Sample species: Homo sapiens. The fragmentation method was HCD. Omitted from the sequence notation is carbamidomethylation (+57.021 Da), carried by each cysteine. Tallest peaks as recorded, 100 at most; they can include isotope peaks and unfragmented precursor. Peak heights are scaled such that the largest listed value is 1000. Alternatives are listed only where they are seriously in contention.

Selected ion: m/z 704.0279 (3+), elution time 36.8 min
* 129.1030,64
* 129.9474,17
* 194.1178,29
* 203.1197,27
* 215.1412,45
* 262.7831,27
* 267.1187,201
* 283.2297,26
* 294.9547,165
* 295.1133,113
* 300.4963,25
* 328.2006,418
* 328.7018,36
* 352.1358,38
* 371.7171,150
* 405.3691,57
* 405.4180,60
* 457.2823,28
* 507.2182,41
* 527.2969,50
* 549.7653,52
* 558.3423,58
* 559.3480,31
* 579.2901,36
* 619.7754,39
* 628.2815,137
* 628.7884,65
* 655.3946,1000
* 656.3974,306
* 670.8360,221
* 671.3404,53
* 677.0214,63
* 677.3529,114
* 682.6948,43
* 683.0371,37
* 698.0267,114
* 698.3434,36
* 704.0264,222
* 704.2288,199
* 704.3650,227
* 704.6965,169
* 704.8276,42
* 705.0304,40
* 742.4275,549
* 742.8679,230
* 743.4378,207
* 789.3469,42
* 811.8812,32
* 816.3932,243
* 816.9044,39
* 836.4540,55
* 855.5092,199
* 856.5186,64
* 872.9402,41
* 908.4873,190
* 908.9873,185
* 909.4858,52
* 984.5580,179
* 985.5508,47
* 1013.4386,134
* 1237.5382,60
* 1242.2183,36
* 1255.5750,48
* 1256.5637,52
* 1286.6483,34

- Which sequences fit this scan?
  M(ox)FGSSEKETIELSPTGRPK, 99%

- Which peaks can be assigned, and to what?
  y_5 = 558.3423; y_6 = 655.3946; y_6++ = 328.2006; y_7 = 742.4275; y_7++ = 371.7171; y_8 = 855.5092; y_9 = 984.5580; y_15++ = 836.4540; y_17++ = 908.4873; b_2 = 295.1133; b_3 = 352.1358; b_9 = 1013.4386; b_9++ = 507.2182; b_11 = 1255.5750; b_11++ = 628.2815; y_1-H2O = 129.1030; b_11-H2O = 1237.5382; b_11-NH3++ = 619.7754; a_2 = 267.1187; parent-CH4SO+++ = 682.6948; parent-H2O+++ = 698.0267; parent-NH3+++ = 698.3434; parent+++ = 704.0264; int(TI) = 215.1412; y_6++ 13C = 328.7018; y_5 13C = 559.3480; b_11++ 13C = 628.7884; y_6 13C = 656.3974; parent+++ 13C = 704.3650; parent+++ 13C2 = 704.6965; parent+++ 13C3 = 705.0304; y_8 13C = 856.5186; y_17++ 13C = 908.9873; y_17++ 13C2 = 909.4858

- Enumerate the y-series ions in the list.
  y5, y6, y7, y8, y9, y15 and y17.

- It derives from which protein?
  Lymphoid-specific helicase (HELLS, Q9NRZ9), residues 491 to 509.